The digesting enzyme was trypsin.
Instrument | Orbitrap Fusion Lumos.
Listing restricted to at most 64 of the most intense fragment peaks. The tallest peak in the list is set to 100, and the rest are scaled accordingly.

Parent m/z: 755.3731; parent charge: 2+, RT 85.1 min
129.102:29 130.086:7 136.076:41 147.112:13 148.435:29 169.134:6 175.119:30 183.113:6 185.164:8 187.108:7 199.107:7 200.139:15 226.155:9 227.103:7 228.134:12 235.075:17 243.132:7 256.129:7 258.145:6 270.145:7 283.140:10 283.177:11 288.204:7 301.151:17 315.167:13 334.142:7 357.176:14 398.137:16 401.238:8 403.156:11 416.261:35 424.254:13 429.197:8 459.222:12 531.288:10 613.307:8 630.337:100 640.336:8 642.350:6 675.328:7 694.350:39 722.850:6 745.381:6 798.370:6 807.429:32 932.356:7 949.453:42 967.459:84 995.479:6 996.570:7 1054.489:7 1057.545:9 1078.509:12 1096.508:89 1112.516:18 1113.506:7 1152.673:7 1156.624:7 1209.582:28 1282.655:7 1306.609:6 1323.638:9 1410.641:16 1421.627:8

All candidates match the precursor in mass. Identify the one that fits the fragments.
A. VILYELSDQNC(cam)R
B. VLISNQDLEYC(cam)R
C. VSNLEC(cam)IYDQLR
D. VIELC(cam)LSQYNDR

Option C. Matches among the b and y ions: 2 for A, 2 for B, 13 for C and 2 for D.

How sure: 99%
Fragment annotation:
136.08: Imm-Y
175.12: y(1)
187.11: b(2)
200.14: NL-CO internal
228.13: NL internal
243.13: LE internal
283.14: b(3)-H2O
288.20: y(2)
301.15: b(3)
315.17: SNL internal
357.18: NLE internal
416.26: y(3)
531.29: y(4)
694.35: y(5)
798.37: b(7)-H2O
807.43: y(6)
949.45: y(7)-H2O
967.46: y(7)
1078.51: y(8)-H2O
1096.51: y(8)
1209.58: y(9)
1306.61: y(10)-NH3
1323.64: y(10)
1410.64: y(11)